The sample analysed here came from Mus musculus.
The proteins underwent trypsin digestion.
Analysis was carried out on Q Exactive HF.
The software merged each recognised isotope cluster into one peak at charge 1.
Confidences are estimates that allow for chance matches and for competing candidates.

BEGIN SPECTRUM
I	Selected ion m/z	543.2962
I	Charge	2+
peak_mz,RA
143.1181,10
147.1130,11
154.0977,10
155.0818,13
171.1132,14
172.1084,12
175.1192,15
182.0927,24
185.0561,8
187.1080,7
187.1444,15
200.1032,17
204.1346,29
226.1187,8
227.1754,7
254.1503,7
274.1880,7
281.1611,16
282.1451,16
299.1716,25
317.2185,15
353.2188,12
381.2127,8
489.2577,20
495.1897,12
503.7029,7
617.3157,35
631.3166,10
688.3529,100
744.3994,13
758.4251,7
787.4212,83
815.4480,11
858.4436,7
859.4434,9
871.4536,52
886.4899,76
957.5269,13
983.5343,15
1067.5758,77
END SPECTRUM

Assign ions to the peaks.
y1: 175.1192
y3: 489.2577
y4: 617.3157
y5: 688.3529
y6: 787.4212
y7: 886.4899
y8: 957.5269
b2: 200.1032
b3: 299.1716
b2-H2O: 182.0927
b3-H2O: 281.1611
b3-NH3: 282.1451
b4-NH3: 381.2127
a2: 172.1084
internal-AV-CO: 143.1181
internal-AV: 171.1132

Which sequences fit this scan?
QAVVAQWQR (prob. 0.99)

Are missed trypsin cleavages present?
No, none.